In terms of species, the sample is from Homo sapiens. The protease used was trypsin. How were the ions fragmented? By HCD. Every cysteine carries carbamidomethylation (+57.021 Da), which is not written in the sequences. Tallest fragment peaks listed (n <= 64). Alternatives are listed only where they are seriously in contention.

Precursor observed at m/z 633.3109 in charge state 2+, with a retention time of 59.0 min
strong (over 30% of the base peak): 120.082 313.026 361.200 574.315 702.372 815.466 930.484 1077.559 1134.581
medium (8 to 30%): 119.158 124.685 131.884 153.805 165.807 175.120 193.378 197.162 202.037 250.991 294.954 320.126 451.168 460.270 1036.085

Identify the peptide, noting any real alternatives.
MGFDLQNVWR (secure)

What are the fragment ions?
y1 at 175.120; y2 at 361.200; y3 at 460.270; y4 at 574.315; y5 at 702.372; y6 at 815.466; y7 at 930.484; y8 at 1077.559; y9 at 1134.581; b4 at 451.168; int(GFD) at 320.126; imm. F at 120.082

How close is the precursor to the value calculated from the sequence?
By calculation the m/z is 633.3084, which means an error of +3.9 ppm.